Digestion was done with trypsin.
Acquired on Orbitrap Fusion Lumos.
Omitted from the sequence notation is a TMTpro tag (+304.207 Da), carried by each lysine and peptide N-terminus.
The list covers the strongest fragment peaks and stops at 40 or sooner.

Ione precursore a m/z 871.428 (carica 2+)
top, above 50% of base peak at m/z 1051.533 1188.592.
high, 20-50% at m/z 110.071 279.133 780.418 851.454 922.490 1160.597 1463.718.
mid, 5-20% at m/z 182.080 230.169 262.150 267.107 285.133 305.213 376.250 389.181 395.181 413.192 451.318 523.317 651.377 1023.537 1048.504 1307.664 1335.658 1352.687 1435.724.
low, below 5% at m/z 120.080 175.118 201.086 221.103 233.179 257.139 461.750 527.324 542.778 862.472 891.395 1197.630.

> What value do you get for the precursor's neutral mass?
1740.841 Da, i.e. (m/z − 1.00728) × 2.

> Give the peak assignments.
m/z 182.080: y1 +Y
m/z 279.133: y2 +P
m/z 891.395: y7
m/z 376.250: b1 +A
m/z 523.317: b2 +F
m/z 651.377: b3 +Q
m/z 780.418: b4 +E
m/z 851.454: b5 +A
m/z 922.490: b6 +A
m/z 1051.533: b7 +E
m/z 1188.592: b8 +H
m/z 1335.658: b9 +F
m/z 1463.718: b10 +Q
m/z 389.181: y3-H2O
m/z 1023.537: a7
m/z 1160.597: a8
m/z 1307.664: a9
m/z 1435.724: a10
m/z 201.086: EA internal
m/z 257.139: HF-CO internal
m/z 267.107: EH internal
m/z 285.133: HF internal
m/z 413.192: HFQ internal
m/z 110.071: imm H
m/z 120.080: imm F
m/z 305.213: intact tag

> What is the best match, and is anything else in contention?
1) AFQEAAEHFQPY (prob. 99%)

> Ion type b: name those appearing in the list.
b1, b2, b3, b4, b5, b6, b7, b8, b9 and b10.